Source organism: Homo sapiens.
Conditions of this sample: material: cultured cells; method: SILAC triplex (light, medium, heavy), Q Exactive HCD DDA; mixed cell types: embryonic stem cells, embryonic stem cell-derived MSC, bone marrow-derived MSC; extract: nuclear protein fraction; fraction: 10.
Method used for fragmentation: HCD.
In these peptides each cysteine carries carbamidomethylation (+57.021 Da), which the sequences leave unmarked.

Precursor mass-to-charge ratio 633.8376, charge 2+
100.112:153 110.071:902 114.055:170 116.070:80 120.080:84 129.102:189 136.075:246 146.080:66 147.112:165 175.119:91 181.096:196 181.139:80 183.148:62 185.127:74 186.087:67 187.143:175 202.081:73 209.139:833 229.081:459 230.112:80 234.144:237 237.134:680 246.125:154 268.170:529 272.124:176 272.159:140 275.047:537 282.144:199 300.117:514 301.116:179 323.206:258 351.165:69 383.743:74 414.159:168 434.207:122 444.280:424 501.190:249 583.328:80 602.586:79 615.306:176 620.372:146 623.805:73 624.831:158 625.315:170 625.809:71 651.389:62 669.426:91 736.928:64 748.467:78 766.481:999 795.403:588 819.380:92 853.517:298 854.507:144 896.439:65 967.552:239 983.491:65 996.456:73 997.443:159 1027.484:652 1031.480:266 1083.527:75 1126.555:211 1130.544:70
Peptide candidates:
* [Acetyl]-ADANSPPKPLSK (confidence 99%)
Elemental formula: C55H91N15O19 | Precursor mass error: -0.7 ppm | Share of listed intensity explained: 38% | Organism: Homo sapiens | Neutral mass: 1265.661 Da | Order taken from the database: P7-K8, P9-L10
What each peak is:
* 147.112 = y(1)
* 234.144 = y(2)
* 444.280 = y(4)
* 669.426 = y(6)
* 766.481 = y(7)
* 383.743 = y(7)(2+)
* 853.517 = y(8)
* 967.552 = y(9)
* 114.055 = b(1)
* 229.081 = b(2)
* 300.117 = b(3)
* 414.159 = b(4)
* 501.190 = b(5)
* 129.102 = y(1)-H2O
* 748.467 = y(7)-H2O
* 272.124 = a(3)
* 624.831 = p-H2O(2+)
* 625.315 = p-NH3(2+)
* 282.144 = internal SPP
* 323.206 = internal PPK
* 620.372 = internal PPKPLS